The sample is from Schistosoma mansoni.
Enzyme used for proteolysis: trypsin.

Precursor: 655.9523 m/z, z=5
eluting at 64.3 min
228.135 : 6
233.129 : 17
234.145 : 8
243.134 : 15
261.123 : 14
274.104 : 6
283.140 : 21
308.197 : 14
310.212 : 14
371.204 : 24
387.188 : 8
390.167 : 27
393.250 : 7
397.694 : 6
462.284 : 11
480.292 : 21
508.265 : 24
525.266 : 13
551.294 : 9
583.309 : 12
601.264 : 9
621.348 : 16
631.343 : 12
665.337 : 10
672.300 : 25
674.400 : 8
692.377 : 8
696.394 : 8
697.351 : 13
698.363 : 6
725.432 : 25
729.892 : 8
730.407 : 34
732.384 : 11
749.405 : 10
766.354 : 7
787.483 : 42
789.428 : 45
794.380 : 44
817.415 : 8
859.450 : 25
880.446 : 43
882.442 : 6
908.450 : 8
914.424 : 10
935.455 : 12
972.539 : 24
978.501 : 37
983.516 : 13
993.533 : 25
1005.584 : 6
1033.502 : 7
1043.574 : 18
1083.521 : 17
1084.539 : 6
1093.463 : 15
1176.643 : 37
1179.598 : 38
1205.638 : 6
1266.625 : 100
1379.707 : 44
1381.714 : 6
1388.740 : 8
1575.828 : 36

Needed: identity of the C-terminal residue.
Lysine, K.

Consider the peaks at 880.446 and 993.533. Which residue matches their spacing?
The gap equals 113.087 and corresponds to leucine or isoleucine (L/I), which has a residue mass of 113.084.

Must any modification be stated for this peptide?
No, none.

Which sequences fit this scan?
KHTLPPLPYEPNALEPVISGEIMQLHHSK
Reliability: 0.99
Alternative assignments: none found

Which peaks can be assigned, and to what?
233.13 -> int PY-CO, 234.15 -> y2, 243.13 -> int LE, 261.12 -> int PY, 274.10 -> int SGE, 283.14 -> int PNA, 308.20 -> int LPP, 310.21 -> int PVI, 371.20 -> y3, 387.19 -> int ISGE, 390.17 -> int PYE, 462.28 -> b4-H2O, 480.29 -> b4, 508.27 -> y4, 525.27 -> int PNALE, 583.31 -> int PVISGE, 601.26 -> int PYEPN, 621.35 -> y5, 672.30 -> int PYEPNA, 674.40 -> b6, 729.89 -> b13^2, 732.38 -> y6-NH3, 749.41 -> y6, 787.48 -> b7, 880.45 -> y7, 993.53 -> y8, 1176.64 -> b10, 1179.60 -> y10, 1266.63 -> y11, 1379.71 -> y12, 1575.83 -> y14

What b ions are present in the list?
b4, b6, b7, b10 and b13.

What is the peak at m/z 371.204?
Ion y3 is the peak at m/z 371.204: the last 3 residues (HSK), charge 1+.